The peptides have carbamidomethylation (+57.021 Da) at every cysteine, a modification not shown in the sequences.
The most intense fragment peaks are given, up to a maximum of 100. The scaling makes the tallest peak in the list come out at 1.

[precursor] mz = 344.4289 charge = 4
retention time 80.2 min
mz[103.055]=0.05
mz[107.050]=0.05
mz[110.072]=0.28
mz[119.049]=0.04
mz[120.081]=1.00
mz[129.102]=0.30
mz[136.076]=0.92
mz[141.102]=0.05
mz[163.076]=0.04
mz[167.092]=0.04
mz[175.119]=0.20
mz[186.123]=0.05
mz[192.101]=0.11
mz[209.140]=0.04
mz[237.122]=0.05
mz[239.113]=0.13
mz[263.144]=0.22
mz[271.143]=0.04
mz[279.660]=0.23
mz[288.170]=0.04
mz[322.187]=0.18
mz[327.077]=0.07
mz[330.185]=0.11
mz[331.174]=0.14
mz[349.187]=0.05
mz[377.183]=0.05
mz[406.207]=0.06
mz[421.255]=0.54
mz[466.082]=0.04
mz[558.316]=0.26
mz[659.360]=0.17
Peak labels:
ion	m/z
y(1) +R	175.119
y(2) +F	322.187
y(3) +V	421.255
y(4) +H	558.316
y(4)++	279.660
y(5) +T	659.360
y(5)++	330.185
b(2) +GK	186.123
b(3) +Y	349.187
b(4) +G	406.207
b(3)-H2O	331.174
int. TH	239.113
imm H	110.072
imm F	120.081
imm Y	136.076
ID: GKYGFYTHVFR - confident
Monoisotopic mass: 1373.6881 Da
Explained intensity: 78%
Species: Bos taurus
Order not shown by the fragments: G1-K2, F5-Y6

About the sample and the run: Cleavage enzyme: trypsin. Instrument = Q Exactive Plus.